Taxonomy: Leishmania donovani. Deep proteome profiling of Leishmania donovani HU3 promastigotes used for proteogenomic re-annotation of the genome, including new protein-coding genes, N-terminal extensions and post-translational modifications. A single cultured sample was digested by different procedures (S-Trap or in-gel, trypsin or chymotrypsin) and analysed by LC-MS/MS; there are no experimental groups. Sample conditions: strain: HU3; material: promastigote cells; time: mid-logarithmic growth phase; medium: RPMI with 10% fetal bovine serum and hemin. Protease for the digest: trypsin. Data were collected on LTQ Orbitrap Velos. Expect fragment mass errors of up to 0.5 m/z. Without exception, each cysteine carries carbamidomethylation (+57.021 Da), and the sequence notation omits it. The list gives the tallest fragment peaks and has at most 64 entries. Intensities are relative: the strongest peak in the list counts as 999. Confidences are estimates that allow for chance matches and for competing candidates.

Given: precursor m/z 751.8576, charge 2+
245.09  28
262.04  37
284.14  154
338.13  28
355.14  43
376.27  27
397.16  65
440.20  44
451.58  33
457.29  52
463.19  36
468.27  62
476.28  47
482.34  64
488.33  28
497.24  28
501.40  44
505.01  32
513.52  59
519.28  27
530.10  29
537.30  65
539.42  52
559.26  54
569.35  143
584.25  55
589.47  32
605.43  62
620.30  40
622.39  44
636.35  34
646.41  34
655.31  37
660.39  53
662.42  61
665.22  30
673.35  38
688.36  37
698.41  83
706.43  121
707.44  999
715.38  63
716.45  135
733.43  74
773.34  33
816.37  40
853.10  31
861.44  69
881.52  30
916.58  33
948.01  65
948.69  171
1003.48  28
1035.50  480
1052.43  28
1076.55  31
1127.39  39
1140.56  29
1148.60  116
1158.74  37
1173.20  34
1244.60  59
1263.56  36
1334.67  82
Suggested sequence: APADLSSYESTYAK
Est. probability: 0.99
Could also be: none close
Elemental formula: C66H99N15O25; Monoisotopic mass: 1501.6937 Da; Explained intensity: 51%; Cleavages seen: 9 of 13; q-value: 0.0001; Measured neutral mass: 1501.701 Da
Fragment matches:
245.09  28 <unassigned>
262.04  37 <unassigned>
284.14  154 <unassigned>
338.13  28 <unassigned>
355.14  43 <b4>
376.27  27 <unassigned>
397.16  65 <unassigned>
440.20  44 <a5>
451.58  33 <unassigned>
457.29  52 <unassigned>
463.19  36 <unassigned>
468.27  62 <b5>
476.28  47 <unassigned>
482.34  64 <y4>
488.33  28 <unassigned>
497.24  28 <unassigned>
501.40  44 <unassigned>
505.01  32 <unassigned>
513.52  59 <unassigned>
519.28  27 <unassigned>
530.10  29 <unassigned>
537.30  65 <b6-H2O>
539.42  52 <unassigned>
559.26  54 <unassigned>
569.35  143 <y5>
584.25  55 <unassigned>
589.47  32 <unassigned>
605.43  62 <unassigned>
620.30  40 <unassigned>
622.39  44 <unassigned>
636.35  34 <unassigned>
646.41  34 <unassigned>
655.31  37 <unassigned>
660.39  53 <unassigned>
662.42  61 <unassigned>
665.22  30 <unassigned>
673.35  38 <unassigned>
688.36  37 <unassigned>
698.41  83 <y6>
706.43  121 <unassigned>
707.44  999 <y13-H2O++>
715.38  63 <unassigned>
716.45  135 <y13++>
733.43  74 <unassigned>
773.34  33 <unassigned>
816.37  40 <unassigned>
853.10  31 <unassigned>
861.44  69 <y7>
881.52  30 <unassigned>
916.58  33 <unassigned>
948.01  65 <unassigned>
948.69  171 <unassigned>
1003.48  28 <b10-H2O>
1035.50  480 <y9>
1052.43  28 <unassigned>
1076.55  31 <unassigned>
1127.39  39 <unassigned>
1140.56  29 <unassigned>
1148.60  116 <y10>
1158.74  37 <unassigned>
1173.20  34 <unassigned>
1244.60  59 <unassigned>
1263.56  36 <y11>
1334.67  82 <y12>